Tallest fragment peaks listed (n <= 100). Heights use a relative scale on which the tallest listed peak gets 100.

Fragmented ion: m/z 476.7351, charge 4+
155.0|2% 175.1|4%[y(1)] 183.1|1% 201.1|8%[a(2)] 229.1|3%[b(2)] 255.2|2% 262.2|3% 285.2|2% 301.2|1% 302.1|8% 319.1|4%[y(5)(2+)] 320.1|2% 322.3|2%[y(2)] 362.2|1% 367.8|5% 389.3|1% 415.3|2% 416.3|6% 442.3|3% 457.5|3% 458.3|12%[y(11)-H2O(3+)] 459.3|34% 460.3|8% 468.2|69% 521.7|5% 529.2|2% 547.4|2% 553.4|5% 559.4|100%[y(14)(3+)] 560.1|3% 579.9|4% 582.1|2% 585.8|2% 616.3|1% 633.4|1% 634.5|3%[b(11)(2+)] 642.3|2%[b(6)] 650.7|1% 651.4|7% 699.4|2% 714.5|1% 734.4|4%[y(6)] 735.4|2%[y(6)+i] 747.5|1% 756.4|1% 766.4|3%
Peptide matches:
1) DILDGKYDHIPEDAFR (confidence 99%)
Mods: none | Formula: C85H126N22O28 | Error: +0.1 ppm | Explained intensity: 42% | Cleavages seen: 6 of 15 | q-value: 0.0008 | Protein: ATP synthase subunit beta (atpD, A6QIU7) | Taxon: Staphylococcus aureus | Order taken from the database: D1-I2, L3-K6, Y7-I10, E12-A14

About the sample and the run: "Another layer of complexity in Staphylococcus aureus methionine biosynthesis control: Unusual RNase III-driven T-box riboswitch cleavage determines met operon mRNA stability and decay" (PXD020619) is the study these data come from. The sample is from Staphylococcus aureus subsp. aureus str. Newman. The sample: strain: Newman; material: cells; medium: chemically defined medium without methionine; treatment: methionine addition after methionine deprivation; dose: 10 mM methionine. Proteins were cut into peptides with trypsin. Expect fragment mass errors of up to 0.5 m/z.